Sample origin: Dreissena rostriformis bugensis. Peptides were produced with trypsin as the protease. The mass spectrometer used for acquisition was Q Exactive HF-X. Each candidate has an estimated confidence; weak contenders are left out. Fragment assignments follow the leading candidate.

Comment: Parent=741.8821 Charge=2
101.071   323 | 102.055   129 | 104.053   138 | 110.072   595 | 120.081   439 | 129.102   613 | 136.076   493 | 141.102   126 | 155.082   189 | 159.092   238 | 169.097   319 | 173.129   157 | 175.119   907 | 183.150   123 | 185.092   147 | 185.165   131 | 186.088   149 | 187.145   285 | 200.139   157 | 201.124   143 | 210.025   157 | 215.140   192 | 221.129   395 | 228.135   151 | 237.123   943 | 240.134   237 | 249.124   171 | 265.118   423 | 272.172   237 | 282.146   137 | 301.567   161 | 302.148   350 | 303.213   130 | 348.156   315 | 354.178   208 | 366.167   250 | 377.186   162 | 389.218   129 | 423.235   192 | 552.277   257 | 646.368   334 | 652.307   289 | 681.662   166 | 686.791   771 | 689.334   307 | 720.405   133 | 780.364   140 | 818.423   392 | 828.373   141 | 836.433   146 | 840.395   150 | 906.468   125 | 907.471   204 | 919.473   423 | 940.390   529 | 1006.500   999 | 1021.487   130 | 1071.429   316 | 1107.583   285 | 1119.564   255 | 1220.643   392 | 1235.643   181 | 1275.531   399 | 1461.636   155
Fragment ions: y1 = 175.119 | y2 = 272.172 | y6 = 720.405 | y8 = 906.468 | b2 = 249.124 | b3 = 377.186 | a2 = 221.129 | immonium Q = 101.071 | immonium F = 120.081 | immonium Y = 136.076
Peptide: TFQVTADTLAYPR, probability 99%
Elemental formula: C67H103N17O21
Theoretical neutral mass: 1481.7514 Da
Precursor mass error: -1.2 ppm
Explained intensity: 18%
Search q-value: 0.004